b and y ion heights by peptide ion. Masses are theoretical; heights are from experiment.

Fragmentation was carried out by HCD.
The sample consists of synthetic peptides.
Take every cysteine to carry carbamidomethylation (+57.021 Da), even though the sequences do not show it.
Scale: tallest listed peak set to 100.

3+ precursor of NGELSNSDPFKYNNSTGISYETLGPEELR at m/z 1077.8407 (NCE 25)
172.072 <8> = b(2),
175.119 <4> = y(1),
288.203 <8> = y(2),
301.114 <23> = b(3),
414.198 <10> = b(4),
417.246 <4> = y(3),
501.230 <4> = b(5),
615.273 <3> = b(6),
643.341 <31> = y(5),
647.320 <2> = y(11)++,
700.362 <100> = y(6),
702.305 <5> = b(7),
703.862 <1> = y(12)++,
790.852 <4> = b(14)++,
813.446 <19> = y(7),
817.332 <16> = b(8),
834.368 <5> = b(15)++,
883.434 <1> = y(16)++,
913.403 <7> = b(17)++,
914.494 <36> = y(8),
969.945 <8> = b(18)++,
1013.461 <7> = b(19)++,
1043.537 <30> = y(9),
1061.453 <4> = b(10),
1086.034 <3> = y(19)++,
1159.514 <4> = b(21)++,
1189.548 <4> = b(11),
1206.600 <26> = y(10),
1208.095 <10> = y(21)++,
1210.038 <5> = b(22)++,
1265.608 <2> = y(22)++,
1266.580 <7> = b(23)++,
1293.632 <61> = y(11),
1295.091 <2> = b(24)++,
1309.125 <2> = y(23)++,
1352.612 <4> = b(12),
1366.146 <2> = y(24)++,
1406.716 <4> = y(12),
1409.662 <7> = y(25)++,
1463.738 <13> = y(13),
1466.204 <2> = y(26)++,
1564.785 <4> = y(14),
1580.698 <2> = b(14),
1651.817 <2> = y(15),
1667.730 <2> = b(15),
1765.860 <2> = y(16),
1768.777 <2> = b(16),
1825.799 <1> = b(17),
1938.883 <2> = b(18)

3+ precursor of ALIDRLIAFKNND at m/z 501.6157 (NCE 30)
134.045 <5> = y(1),
185.128 <26> = b(2),
248.088 <5> = y(2),
298.213 <2> = b(3),
362.131 <10> = y(3),
490.226 <10> = y(4),
545.804 <5> = y(9)++,
569.341 <11> = b(5),
603.317 <24> = y(10)++,
637.294 <11> = y(5),
659.859 <100> = y(11)++,
682.425 <26> = b(6),
685.401 <3> = b(12)++,
708.331 <18> = y(6),
716.401 <11> = y(12)++,
795.509 <5> = b(7),
821.415 <2> = y(7),
866.546 <2> = b(8)

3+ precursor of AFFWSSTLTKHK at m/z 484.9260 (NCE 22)
219.113 <18> = b(2),
284.172 <1> = y(2),
366.181 <3> = b(3),
451.259 <7> = y(8)++,
544.298 <25> = y(9)++,
617.833 <100> = y(10)++,
691.367 <7> = y(11)++,
814.478 <1> = y(7),
901.510 <3> = y(8)

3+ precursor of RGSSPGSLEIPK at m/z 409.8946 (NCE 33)
147.113 <21> = y(1),
214.130 <2> = b(2),
244.166 <100> = y(2),
301.162 <10> = b(3),
315.154 <1> = b(7)++,
357.250 <11> = y(3),
388.194 <91> = b(4),
420.745 <4> = y(8)++,
485.247 <2> = b(5),
486.292 <12> = y(4),
542.268 <24> = b(6),
599.376 <6> = y(5),
629.300 <14> = b(7),
686.408 <5> = y(6),
742.384 <2> = b(8),
743.430 <7> = y(7),
871.427 <3> = b(9)

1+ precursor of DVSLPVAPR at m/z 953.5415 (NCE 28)
175.119 <3> = y(1),
272.172 <11> = y(2),
302.135 <4> = b(3),
343.209 <8> = y(3),
415.219 <4> = b(4),
512.271 <3> = b(5),
539.330 <14> = y(5),
611.340 <4> = b(6),
652.414 <4> = y(6),
682.377 <10> = b(7),
739.446 <3> = y(7),
838.515 <100> = y(8)

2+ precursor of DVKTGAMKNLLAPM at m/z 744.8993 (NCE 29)
150.058 <2> = y(1),
215.103 <2> = b(2),
247.111 <100> = y(2),
318.148 <14> = y(3),
343.198 <1> = b(3),
444.245 <3> = b(4),
529.787 <1> = b(10)++,
586.329 <1> = b(11)++,
621.847 <6> = b(12)++,
637.852 <4> = y(12)++,
670.374 <2> = b(13)++,
687.386 <2> = y(13)++,
703.344 <2> = b(7),
786.454 <1> = y(7),
831.439 <1> = b(8),
1045.553 <2> = y(10),
1058.566 <3> = b(10),
1146.601 <2> = y(11),
1171.650 <8> = b(11),
1242.688 <31> = b(12)

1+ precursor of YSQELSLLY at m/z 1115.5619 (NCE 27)
251.103 <10> = b(2),
295.165 <12> = y(2),
379.161 <27> = b(3),
408.249 <2> = y(3),
495.281 <2> = y(4),
508.204 <100> = b(4),
608.365 <6> = y(5),
621.288 <80> = b(5),
708.320 <61> = b(6),
821.404 <80> = b(7),
865.467 <2> = y(7),
934.488 <43> = b(8)